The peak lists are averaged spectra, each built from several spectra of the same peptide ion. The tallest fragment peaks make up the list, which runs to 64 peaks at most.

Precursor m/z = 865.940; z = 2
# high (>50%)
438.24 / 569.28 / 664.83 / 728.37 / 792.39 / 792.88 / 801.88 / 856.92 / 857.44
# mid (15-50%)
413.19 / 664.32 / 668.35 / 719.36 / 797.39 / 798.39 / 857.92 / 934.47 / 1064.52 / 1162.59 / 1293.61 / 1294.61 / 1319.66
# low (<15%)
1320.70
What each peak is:
mz,ion
438.24,y4
664.32,y6
934.47,y8
1162.59,y10
728.37,y13 2+
792.39,y14 2+
413.19,b3
569.28,b5
668.35,b6
797.39,b7
1293.61,b11
792.88,b14 2+
719.36,y13-H2O 2+
856.92,parent-H2O 2+
857.44,parent-H2O 2+ M+1
1294.61,b11 M+1
Plausible peptides: {"FQHGVVENRPEPGHK": "99%"}
Chemical formula: C76H115N25O22
Calculated mass: 1729.8649 Da
Matched intensity: 73%
Order not fixed by the main ion series: G4-V5, N8-R9, P10-E11, P12-H14

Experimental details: The sample originates from Zea mays. Precursor fragmentation: CID.